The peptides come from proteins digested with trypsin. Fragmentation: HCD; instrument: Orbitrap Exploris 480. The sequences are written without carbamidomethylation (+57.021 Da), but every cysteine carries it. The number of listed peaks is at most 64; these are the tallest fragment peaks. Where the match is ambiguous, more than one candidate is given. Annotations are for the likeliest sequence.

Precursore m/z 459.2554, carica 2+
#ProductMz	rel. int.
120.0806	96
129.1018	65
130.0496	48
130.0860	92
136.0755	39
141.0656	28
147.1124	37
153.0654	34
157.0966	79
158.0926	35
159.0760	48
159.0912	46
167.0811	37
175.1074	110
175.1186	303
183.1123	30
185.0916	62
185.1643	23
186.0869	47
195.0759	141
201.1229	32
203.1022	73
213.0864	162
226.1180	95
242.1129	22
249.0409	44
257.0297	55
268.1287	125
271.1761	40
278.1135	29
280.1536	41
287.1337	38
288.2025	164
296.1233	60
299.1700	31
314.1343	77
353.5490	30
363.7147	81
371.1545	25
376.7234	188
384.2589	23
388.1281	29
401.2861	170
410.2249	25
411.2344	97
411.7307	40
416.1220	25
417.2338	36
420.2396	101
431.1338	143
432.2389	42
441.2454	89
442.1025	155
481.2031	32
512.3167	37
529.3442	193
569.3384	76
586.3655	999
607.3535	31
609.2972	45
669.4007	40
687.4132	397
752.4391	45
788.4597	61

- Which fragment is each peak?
  130.0496 [b1], 141.0656 [int(TG-H2O)], 158.0926 [y1-NH3], 159.0760 [int(TG)], 175.1186 [y1], 186.0869 [int(GQ)], 203.1022 [a2], 213.0864 [b2-H2O], 271.1761 [y2-NH3], 287.1337 [int(TGQ)], 288.2025 [y2], 299.1700 [int(GQI)], 314.1343 [b3-H2O], 371.1545 [b4-H2O], 384.2589 [y3-NH3], 401.2861 [y3], 512.3167 [y4-NH3], 529.3442 [y4], 569.3384 [y5-NH3], 586.3655 [y5], 669.4007 [y6-H2O], 687.4132 [y6], 788.4597 [y7]

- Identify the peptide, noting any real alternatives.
  [Acetyl]-STTGQIIR, almost certain, 99%

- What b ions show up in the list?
  b1.

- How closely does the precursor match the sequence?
  Theory gives m/z 459.2562; the error is then -1.7 ppm.

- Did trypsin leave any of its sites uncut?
  No missed sites.

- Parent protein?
  alcohol dehydrogenase (DARMORV10_C06P51280.1, A0A816QTA4, Brassica napus), residues 2 to 9; the same sequence is also encoded elsewhere (other genes: 3).